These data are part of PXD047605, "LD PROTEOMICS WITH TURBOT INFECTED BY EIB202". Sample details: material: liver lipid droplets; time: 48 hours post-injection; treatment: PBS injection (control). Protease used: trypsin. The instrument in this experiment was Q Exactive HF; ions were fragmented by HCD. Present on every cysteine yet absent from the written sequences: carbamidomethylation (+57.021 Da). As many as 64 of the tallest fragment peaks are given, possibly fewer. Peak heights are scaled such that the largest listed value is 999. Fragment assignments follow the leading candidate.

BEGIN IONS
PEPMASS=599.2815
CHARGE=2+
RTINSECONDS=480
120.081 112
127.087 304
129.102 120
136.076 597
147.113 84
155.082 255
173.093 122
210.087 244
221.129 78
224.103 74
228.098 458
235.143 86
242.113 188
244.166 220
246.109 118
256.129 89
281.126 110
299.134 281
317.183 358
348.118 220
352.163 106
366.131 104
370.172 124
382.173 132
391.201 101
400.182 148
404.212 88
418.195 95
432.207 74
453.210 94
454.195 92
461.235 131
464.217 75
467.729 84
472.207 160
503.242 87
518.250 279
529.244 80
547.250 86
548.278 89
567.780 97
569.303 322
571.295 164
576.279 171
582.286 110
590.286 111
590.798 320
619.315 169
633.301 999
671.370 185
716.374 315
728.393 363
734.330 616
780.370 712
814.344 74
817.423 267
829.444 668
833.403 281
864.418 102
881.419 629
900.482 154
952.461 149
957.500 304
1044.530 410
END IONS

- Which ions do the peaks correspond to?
  - 147.11: y1 +K
- 244.17: y2 +P
- 391.20: y3 +M[+15.9949]
- 576.28: y6 +GGA
- 633.30: y7 +G
- 780.37: y8 +F
- 881.42: y9 +T
- 952.46: y10 +A
- 246.11: b3 +GST
- 418.20: b5 +AT
- 129.10: y1-H2O
- 569.30: y7-CH4SO
- 716.37: y8-CH4SO
- 382.17: y8-NH3²⁺
- 817.42: y9-CH4SO
- 432.21: y9-H2O²⁺
- 467.73: y10-H2O²⁺
- 518.25: y11-H2O²⁺
- 228.10: b3-H2O
- 299.13: b4-H2O
- 400.18: b5-H2O
- 547.25: b6-H2O
- 120.08: F immonium

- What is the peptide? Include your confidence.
  #1 GSTATFGGGAM[+15.9949]PK - 0.99

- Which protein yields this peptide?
  Protein disulfide-isomerase A6 (F2P81_024276, A0A6A4RMA7), residues 510 to 522 (not unique: other genes encoding it, 2).

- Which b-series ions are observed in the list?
  b3 and b5.